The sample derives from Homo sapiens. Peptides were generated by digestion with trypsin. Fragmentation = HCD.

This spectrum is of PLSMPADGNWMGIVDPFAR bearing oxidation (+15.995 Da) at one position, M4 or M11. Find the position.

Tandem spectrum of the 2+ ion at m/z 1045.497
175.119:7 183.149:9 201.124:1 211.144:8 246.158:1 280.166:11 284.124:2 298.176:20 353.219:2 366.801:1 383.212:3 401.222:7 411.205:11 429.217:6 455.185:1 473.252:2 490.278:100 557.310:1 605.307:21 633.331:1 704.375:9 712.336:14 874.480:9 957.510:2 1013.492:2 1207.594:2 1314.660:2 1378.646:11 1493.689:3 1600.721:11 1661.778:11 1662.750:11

M11 carries the modification: PLSMPADGNWM(ox)GIVDPFAR. The ion evidence from b(4) at 429.217, b(7) at 712.336 and y(15) at 1661.778 matches a modified M11 and not a modification on M4.

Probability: 99%
Explained peaks:
y(1) +R	175.119
y(2) +A	246.158
y(4) +PF	490.278
y(5) +D	605.307
y(6) +V	704.375
y(8) +GI	874.480
y(10) +WM(ox)	1207.594
y(13) +DGN	1493.689
y(15) +PA	1661.778
b(2) +PL	211.144
b(3) +S	298.176
b(4) +M	429.217
b(7) +PAD	712.336
b(15)	1600.721
y(4)-17	473.252
y(12)-64	1314.660
b(3)-18	280.166
b(4)-18	411.205
a(2)	183.149
a(4)	401.222
precursor-64^2	1013.492
int(LS)	201.124
int(PAD)	284.124